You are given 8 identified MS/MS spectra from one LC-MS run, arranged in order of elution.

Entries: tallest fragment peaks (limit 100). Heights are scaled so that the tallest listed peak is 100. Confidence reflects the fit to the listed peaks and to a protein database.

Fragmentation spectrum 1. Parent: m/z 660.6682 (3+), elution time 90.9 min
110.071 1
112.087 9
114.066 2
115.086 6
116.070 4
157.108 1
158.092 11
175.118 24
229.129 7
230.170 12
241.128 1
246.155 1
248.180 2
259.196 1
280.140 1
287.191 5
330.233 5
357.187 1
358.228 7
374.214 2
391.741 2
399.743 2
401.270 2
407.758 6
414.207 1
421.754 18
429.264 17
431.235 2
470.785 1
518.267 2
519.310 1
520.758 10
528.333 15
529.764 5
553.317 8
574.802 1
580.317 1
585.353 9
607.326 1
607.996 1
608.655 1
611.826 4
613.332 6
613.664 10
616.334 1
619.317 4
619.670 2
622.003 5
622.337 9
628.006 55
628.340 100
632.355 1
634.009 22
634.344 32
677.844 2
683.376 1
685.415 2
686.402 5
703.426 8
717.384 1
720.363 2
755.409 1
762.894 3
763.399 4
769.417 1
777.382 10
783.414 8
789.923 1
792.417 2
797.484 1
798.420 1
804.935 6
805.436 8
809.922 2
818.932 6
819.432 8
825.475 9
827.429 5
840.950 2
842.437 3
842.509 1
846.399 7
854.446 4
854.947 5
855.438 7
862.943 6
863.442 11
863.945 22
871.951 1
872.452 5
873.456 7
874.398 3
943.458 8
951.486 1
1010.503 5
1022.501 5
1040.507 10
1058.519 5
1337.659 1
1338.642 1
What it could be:
1. (+229.16)-GAAVGTRPPS(+79.97)GTTSGGAAR, very strong
Calculated mass: 1978.9789 Da
Precursor mass error: +2.0 ppm
Matched intensity: 62%
Bonds covered: 15 of 18
Fragment assignments: {"112.087": "imm. R-NH3", "157.108": "y1-H2O", "158.092": "y1-NH3", "175.118": "y1", "229.129": "y2-NH3", "230.170": "intact tag", "246.155": "y2", "259.196": "a1", "287.191": "b1", "330.233": "a2", "357.187": "y4-NH3", "358.228": "b2", "374.214": "y4", "401.270": "a3", "414.207": "y5-NH3", "421.754": "b7²⁺", "429.264": "b3", "431.235": "y5", "518.267": "y6", "520.758": "y12-H3PO4²⁺", "528.333": "b4", "553.317": "b10-H3PO4²⁺", "585.353": "b5", "619.317": "y7", "628.006": "p-H3PO4³⁺", "628.340": "p-H3PO4³⁺+i", "632.355": "b12-H3PO4²⁺", "677.844": "y15-H3PO4²⁺", "686.402": "b6", "720.363": "y8", "762.894": "y17-H3PO4²⁺", "763.399": "y17-H3PO4²⁺+i", "777.382": "y9", "783.414": "b16-H3PO4²⁺", "798.420": "y18-H3PO4²⁺", "818.932": "b17-H3PO4²⁺", "819.432": "b17-H3PO4²⁺+i", "825.475": "b7-NH3", "842.509": "b7", "846.399": "y10-H3PO4", "854.446": "b18-H3PO4²⁺", "854.947": "b18-H3PO4²⁺+i", "943.458": "y11-H3PO4", "1040.507": "y12-H3PO4"}

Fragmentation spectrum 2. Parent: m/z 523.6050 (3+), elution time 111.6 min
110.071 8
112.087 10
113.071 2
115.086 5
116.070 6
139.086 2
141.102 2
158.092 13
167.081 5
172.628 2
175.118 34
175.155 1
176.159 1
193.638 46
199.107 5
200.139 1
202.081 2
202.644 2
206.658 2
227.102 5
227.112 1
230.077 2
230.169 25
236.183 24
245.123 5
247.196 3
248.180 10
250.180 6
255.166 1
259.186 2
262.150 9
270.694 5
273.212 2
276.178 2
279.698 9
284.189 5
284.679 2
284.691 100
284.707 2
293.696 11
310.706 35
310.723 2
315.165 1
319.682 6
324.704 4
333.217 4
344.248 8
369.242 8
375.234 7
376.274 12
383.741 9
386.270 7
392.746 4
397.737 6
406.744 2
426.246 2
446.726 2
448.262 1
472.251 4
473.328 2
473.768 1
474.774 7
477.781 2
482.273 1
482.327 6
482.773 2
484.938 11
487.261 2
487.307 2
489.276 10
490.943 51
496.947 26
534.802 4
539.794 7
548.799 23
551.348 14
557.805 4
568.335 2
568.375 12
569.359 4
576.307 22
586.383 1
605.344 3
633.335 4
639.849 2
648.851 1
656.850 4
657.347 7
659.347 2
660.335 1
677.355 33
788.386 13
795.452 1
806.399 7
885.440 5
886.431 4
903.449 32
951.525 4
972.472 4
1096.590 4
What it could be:
1. (+229.16)-RLS(+79.97)PETSNLSR, very strong
Calculated mass: 1567.7922 Da
Precursor mass error: +0.6 ppm
Matched intensity: 62%
Bonds covered: 10 of 10
Fragment assignments: {"112.087": "imm. R-NH3", "158.092": "y1-NH3", "175.118": "y1", "193.638": "b1²⁺", "199.107": "int PE-CO", "202.081": "int SN", "227.102": "int PE", "230.169": "intact tag", "245.123": "y2-NH3", "250.180": "b2²⁺", "262.150": "y2", "284.691": "b3-H3PO4²⁺", "315.165": "int SNL", "333.217": "b4-H3PO4²⁺", "375.234": "y3", "386.270": "b1", "397.737": "b5-H3PO4²⁺", "446.726": "b5²⁺", "448.262": "b6-H3PO4²⁺", "472.251": "y4-NH3", "482.327": "b2-NH3", "489.276": "y4", "490.943": "p-H3PO4³⁺", "548.799": "b8-H3PO4²⁺", "568.375": "b3-H3PO4", "576.307": "y5", "605.344": "b9-H3PO4²⁺", "648.851": "b10-H3PO4²⁺", "659.347": "y6-H2O", "660.335": "y6-NH3", "677.355": "y6", "788.386": "y7-H2O", "806.399": "y7", "885.440": "y8-H2O", "903.449": "y8", "972.472": "y9-H3PO4", "1096.590": "b8-H3PO4"}

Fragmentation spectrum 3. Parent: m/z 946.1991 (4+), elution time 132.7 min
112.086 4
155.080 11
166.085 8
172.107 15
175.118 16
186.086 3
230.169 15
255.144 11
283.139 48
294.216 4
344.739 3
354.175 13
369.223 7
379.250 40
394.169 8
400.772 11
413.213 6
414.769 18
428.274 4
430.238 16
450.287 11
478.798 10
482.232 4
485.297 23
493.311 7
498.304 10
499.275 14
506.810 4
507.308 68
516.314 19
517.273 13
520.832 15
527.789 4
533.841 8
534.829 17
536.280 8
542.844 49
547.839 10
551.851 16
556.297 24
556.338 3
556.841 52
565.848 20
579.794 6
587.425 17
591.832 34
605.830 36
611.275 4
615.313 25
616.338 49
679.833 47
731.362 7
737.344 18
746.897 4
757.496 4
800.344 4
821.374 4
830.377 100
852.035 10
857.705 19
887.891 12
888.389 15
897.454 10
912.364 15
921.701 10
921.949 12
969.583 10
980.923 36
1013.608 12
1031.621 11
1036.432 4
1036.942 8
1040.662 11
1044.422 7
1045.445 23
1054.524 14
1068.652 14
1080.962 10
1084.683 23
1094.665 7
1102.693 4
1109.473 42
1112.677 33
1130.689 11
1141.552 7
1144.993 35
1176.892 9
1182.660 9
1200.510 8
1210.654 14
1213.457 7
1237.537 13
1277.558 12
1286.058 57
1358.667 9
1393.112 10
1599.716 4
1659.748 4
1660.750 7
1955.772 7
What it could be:
1. (+229.16)-K(+229.16)TS(+79.97)AAGGVPGQAGAEGEDGEDEASPSRDVSPTGR with an M+1 precursor, strong
2. (+229.16)-K(+229.16)T(+79.97)SAAGGVPGQAGAEGEDGEDEASPSRDVSPTGR with an M+1 precursor, very weak
Calculated mass: 3779.7641 Da
Matched intensity: 69%
Bonds covered: 24 of 33
Fragment assignments (first sequence): {"112.086": "imm. R-NH3", "155.080": "int PG", "175.118": "y1", "186.086": "int GQ", "230.169": "intact tag", "283.139": "int PGQ", "294.216": "b1²⁺", "344.739": "b2²⁺", "354.175": "int PGQA", "379.250": "b3-H3PO4²⁺", "413.213": "y4-NH3", "414.769": "b4-H3PO4²⁺", "430.238": "y4", "450.287": "b5-H3PO4²⁺", "478.798": "b6-H3PO4²⁺", "482.232": "int PGQAGA", "499.275": "b5²⁺", "507.308": "b7-H3PO4²⁺", "517.273": "y5", "527.789": "b6²⁺", "536.280": "y10²⁺", "556.297": "b7²⁺", "556.841": "b8-H3PO4²⁺", "579.794": "y11²⁺", "587.425": "b1", "605.830": "b8²⁺", "615.313": "y12²⁺", "616.338": "y6", "679.833": "y13²⁺", "731.362": "y7", "737.344": "y14²⁺", "746.897": "b11²⁺", "757.496": "b3-H3PO4", "821.374": "y16-H2O²⁺", "830.377": "y16²⁺", "857.705": "y26³⁺", "887.891": "y17²⁺", "888.389": "y17²⁺+i", "980.923": "y19²⁺", "1013.608": "b7-H3PO4", "1036.432": "y20-H2O²⁺", "1036.942": "y20-H2O²⁺+i", "1045.445": "y20²⁺", "1054.524": "y10-NH3", "1080.962": "y21²⁺", "1109.473": "y22²⁺", "1112.677": "b8-H3PO4", "1141.552": "y11-NH3", "1144.993": "y23²⁺", "1182.660": "a8", "1200.510": "y24-NH3²⁺", "1210.654": "b8", "1237.537": "y25²⁺", "1286.058": "y26²⁺", "1358.667": "y13", "1659.748": "y16", "1660.750": "y16+i"}

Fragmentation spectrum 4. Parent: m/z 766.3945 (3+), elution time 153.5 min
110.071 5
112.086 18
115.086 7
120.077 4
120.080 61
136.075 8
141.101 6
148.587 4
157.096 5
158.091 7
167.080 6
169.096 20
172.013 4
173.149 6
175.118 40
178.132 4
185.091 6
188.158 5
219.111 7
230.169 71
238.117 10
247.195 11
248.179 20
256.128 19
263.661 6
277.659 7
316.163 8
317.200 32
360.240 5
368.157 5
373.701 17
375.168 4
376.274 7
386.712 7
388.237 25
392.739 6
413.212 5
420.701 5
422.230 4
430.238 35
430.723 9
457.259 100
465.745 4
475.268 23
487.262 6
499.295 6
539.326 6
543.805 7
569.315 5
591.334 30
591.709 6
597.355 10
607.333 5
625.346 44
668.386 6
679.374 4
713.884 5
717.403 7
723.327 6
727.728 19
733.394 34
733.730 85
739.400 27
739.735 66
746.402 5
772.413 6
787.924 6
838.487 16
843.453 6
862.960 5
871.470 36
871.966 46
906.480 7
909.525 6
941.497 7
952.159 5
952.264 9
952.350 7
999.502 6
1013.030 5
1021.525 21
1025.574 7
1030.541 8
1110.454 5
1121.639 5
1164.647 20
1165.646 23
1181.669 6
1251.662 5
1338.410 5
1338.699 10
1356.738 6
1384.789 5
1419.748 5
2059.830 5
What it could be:
1. (+229.16)-SAS(+79.97)PAFASSPSAAAVVRPASR with an M+1 precursor, very strong
Calculated mass: 2295.1575 Da
Matched intensity: 66%
Bonds covered: 10 of 20
Fragment assignments: {"112.086": "imm. R-NH3", "120.080": "imm. F", "141.101": "int PA-CO", "157.096": "int SP-CO", "158.091": "y1-NH3", "167.080": "int SP-H2O", "169.096": "int PA", "175.118": "y1", "185.091": "int SP", "219.111": "int AF", "230.169": "intact tag", "238.117": "int PSA-H2O", "256.128": "int PSA", "316.163": "y3-NH3", "317.200": "b1", "360.240": "a2", "388.237": "b2", "392.739": "y7²⁺", "413.212": "y4-NH3", "430.238": "y4", "457.259": "b3-H3PO4", "499.295": "y10²⁺", "569.315": "y5-NH3", "591.334": "y12²⁺", "625.346": "b5-H3PO4", "668.386": "y6-NH3", "713.884": "y15²⁺", "723.327": "b5", "733.394": "p-H3PO4³⁺", "733.730": "p-H3PO4³⁺+i", "772.413": "b6-H3PO4", "838.487": "y8-NH3", "843.453": "b7-H3PO4", "862.960": "y18-NH3²⁺", "871.470": "y18²⁺", "871.966": "y18²⁺+i", "909.525": "y9-NH3", "941.497": "y20-H3PO4²⁺", "1164.647": "y12-NH3", "1165.646": "y12-NH3+i", "1181.669": "y12", "1251.662": "y13-NH3", "1338.699": "y14-NH3"}

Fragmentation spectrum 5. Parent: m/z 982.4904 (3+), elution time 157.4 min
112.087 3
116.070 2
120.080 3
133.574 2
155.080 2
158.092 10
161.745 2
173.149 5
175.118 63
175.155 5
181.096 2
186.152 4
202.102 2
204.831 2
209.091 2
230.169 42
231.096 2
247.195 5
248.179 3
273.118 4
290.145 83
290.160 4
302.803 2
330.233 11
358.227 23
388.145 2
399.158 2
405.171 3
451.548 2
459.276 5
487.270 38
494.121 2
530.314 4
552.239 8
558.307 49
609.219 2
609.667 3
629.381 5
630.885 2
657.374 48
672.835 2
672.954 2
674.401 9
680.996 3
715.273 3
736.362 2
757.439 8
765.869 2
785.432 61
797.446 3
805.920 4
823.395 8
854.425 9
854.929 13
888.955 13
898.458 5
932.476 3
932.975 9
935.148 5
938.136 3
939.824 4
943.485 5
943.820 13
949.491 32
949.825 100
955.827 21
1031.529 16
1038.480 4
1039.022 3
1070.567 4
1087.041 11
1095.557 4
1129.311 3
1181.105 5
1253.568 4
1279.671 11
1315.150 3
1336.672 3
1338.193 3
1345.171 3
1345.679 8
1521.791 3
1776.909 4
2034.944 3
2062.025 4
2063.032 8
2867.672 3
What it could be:
1. (+229.16)-QEAVQPTSPS(+79.97)K(+229.16)SQSQSLAFDDR with an M+1 precursor, very strong
Calculated mass: 2943.4381 Da
Matched intensity: 76%
Bonds covered: 15 of 21
Fragment assignments: {"112.087": "imm. R-NH3", "120.080": "imm. F", "158.092": "y1-NH3", "175.118": "y1", "230.169": "intact tag", "273.118": "y2-NH3", "290.145": "y2", "330.233": "a1", "358.227": "b1", "388.145": "y3-NH3", "405.171": "y3", "459.276": "a2", "487.270": "b2", "530.314": "a3", "552.239": "y4", "558.307": "b3", "629.381": "a4", "657.374": "b4", "736.362": "y6", "757.439": "a5", "785.432": "b5", "797.446": "b11-H3PO4²⁺", "805.920": "y12²⁺", "823.395": "y7", "888.955": "y14-H3PO4²⁺", "932.476": "y15-H3PO4²⁺", "932.975": "y15-H3PO4²⁺+i", "949.491": "p-H3PO4³⁺", "949.825": "p-H3PO4³⁺+i", "1031.529": "y17-H3PO4²⁺", "1038.480": "y9", "1070.567": "b8", "1095.557": "y18-H3PO4²⁺", "1253.568": "y11", "1336.672": "b21-H3PO4²⁺", "1776.909": "y14-H3PO4", "2062.025": "y17-H3PO4", "2063.032": "y17-H3PO4+i"}

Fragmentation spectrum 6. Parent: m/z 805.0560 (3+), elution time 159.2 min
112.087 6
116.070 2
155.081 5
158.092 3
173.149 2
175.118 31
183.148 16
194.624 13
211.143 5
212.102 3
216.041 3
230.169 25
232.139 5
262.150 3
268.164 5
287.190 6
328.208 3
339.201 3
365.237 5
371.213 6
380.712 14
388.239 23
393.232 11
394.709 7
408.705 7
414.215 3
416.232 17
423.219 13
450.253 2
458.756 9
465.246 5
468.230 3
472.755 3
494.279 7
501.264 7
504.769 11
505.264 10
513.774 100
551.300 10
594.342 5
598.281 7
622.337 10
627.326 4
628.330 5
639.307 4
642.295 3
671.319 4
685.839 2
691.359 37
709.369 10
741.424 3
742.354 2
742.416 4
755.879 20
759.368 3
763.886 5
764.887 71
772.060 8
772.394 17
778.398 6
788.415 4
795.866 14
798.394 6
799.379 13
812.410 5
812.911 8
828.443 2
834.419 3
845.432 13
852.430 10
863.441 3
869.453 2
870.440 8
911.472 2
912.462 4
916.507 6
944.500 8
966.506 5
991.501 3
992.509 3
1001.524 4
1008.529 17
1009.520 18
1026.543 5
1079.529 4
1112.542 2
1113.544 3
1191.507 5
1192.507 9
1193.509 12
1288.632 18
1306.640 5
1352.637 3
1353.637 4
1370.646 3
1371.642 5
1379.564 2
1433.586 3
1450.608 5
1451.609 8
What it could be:
1. (+229.16)-YTGAS(+79.97)PGVGATDPLGAANDGRR with an M+1 precursor, very strong
Calculated mass: 2411.1434 Da
Matched intensity: 59%
Bonds covered: 12 of 21
Fragment assignments: {"112.087": "imm. R-NH3", "155.081": "int PG", "158.092": "y1-NH3", "175.118": "y1", "183.148": "int PL-CO", "194.624": "y3²⁺", "211.143": "int PL", "230.169": "intact tag", "268.164": "int PLG", "339.201": "int PLGA", "365.237": "a1", "371.213": "y3-NH3", "388.239": "y3", "393.232": "b1", "408.705": "y8²⁺", "465.246": "y9²⁺", "494.279": "b2", "504.769": "y10-H2O²⁺", "505.264": "y10-NH3²⁺", "513.774": "y10²⁺", "551.300": "b3", "594.342": "a4", "622.337": "b4", "671.319": "y6-NH3", "685.839": "y14²⁺", "691.359": "b5-H3PO4", "742.354": "y7-NH3", "763.886": "y16²⁺", "772.060": "p-H3PO4³⁺", "772.394": "p-H3PO4³⁺+i", "788.415": "b6-H3PO4", "798.394": "y8-H2O", "799.379": "y8-NH3", "812.410": "y17²⁺", "812.911": "y17²⁺+i", "845.432": "b7-H3PO4", "911.472": "y9-H2O", "912.462": "y9-NH3", "944.500": "b8-H3PO4", "1001.524": "b9-H3PO4", "1008.529": "y10-H2O", "1009.520": "y10-NH3", "1026.543": "y10", "1288.632": "b12-H3PO4", "1353.637": "y14-NH3"}

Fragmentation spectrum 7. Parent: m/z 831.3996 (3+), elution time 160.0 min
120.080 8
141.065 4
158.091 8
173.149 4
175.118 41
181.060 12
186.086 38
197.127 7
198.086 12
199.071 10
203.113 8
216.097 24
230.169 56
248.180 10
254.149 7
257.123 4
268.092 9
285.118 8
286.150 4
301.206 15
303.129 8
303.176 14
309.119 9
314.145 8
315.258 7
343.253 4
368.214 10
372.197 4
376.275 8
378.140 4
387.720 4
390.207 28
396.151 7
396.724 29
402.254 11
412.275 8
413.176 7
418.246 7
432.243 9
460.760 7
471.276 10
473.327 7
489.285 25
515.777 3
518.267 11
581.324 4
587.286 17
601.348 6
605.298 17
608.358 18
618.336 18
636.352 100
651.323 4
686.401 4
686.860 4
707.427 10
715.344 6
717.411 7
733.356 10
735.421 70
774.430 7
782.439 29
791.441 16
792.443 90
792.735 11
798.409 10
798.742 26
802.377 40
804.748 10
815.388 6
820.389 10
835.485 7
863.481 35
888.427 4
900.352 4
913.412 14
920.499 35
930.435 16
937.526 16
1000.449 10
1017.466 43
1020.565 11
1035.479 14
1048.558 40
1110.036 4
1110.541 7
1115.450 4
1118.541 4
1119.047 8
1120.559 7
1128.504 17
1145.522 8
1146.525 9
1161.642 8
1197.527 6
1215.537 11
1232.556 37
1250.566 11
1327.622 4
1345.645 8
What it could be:
1. (+229.16)-ATSFVGAGQLSQSQS(+79.97)QSQSQR with an M+1 precursor, strong
2. (+229.16)-ATSFVGAGQLSQSQSQS(+79.97)QSQR with an M+1 precursor, very weak
Calculated mass: 2490.1703 Da
Matched intensity: 70%
Bonds covered: 18 of 20
Fragment assignments (first sequence): {"120.080": "imm. F", "158.091": "y1-NH3", "175.118": "y1", "186.086": "int GQ", "198.086": "int SQ-H2O", "216.097": "int SQ", "230.169": "intact tag", "257.123": "int AGQ", "285.118": "int SQS-H2O", "286.150": "y2-NH3", "301.206": "b1", "303.129": "int SQS", "303.176": "y2", "314.145": "int GAGQ", "372.197": "y3-H2O", "390.207": "y3", "402.254": "b2", "471.276": "b3-H2O", "489.285": "b3", "518.267": "y4", "587.286": "y5-H2O", "605.298": "y5", "608.358": "a4", "618.336": "b4-H2O", "636.352": "b4", "707.427": "a5", "715.344": "y6-H2O", "717.411": "b5-H2O", "733.356": "y6", "735.421": "b5", "774.430": "b6-H2O", "792.443": "b6", "798.409": "p-H3PO4³⁺", "798.742": "p-H3PO4³⁺+i", "802.377": "y7-H3PO4", "835.485": "a7", "863.481": "b7", "900.352": "y7", "920.499": "b8", "930.435": "y8-H3PO4", "1017.466": "y9-H3PO4", "1020.565": "a9", "1048.558": "b9", "1115.450": "y9", "1145.522": "y10-H3PO4", "1146.525": "y10-H3PO4+i", "1161.642": "b10", "1232.556": "y11-H3PO4", "1345.645": "y12-H3PO4"}

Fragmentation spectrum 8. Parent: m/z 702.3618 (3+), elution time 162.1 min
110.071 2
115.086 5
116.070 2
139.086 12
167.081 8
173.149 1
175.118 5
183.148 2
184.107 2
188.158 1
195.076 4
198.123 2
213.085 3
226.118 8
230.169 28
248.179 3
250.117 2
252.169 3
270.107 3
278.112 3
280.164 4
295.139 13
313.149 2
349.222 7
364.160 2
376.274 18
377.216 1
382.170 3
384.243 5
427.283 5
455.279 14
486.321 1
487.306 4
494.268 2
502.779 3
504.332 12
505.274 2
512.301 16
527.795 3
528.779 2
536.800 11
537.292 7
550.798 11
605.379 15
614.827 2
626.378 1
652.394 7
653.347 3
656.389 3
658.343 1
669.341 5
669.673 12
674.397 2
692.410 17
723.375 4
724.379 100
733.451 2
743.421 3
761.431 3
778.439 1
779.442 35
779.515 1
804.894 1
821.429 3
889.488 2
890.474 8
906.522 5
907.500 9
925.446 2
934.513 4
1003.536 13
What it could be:
1. (+229.16)-PGAGPDPLS(+79.97)PQSSTQK(+229.16), very strong
Calculated mass: 2104.0607 Da
Precursor mass error: +1.3 ppm
Matched intensity: 71%
Bonds covered: 13 of 15
Fragment assignments: {"198.123": "int PQ-CO", "213.085": "int PD", "226.118": "int PQ", "230.169": "intact tag", "270.107": "int GPD", "295.139": "int PQS-H2O", "313.149": "int PQS", "376.274": "y1", "384.243": "b2", "427.283": "a3", "455.279": "b3", "486.321": "y2-H2O", "487.306": "y2-NH3", "494.268": "y7-NH3²⁺", "502.779": "y7²⁺", "504.332": "y2", "512.301": "b4", "537.292": "y8-H3PO4²⁺", "605.379": "y3", "674.397": "y4-H2O", "692.410": "y4", "724.379": "b6", "761.431": "y5-H2O", "779.442": "y5", "821.429": "b7", "889.488": "y6-H2O", "890.474": "y6-NH3", "906.522": "a8", "907.500": "y6", "934.513": "b8", "1003.536": "b9-H3PO4"}

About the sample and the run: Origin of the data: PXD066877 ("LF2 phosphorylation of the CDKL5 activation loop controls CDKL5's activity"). Source species: Chlamydomonas reinhardtii. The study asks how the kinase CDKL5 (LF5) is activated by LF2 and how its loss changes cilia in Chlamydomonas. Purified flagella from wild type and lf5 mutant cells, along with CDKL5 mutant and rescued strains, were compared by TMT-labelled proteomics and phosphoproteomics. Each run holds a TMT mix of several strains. Sample details: method: TMT 6-plex, Q Exactive Plus. Protein cleavage by trypsin. Dissociation method: HCD.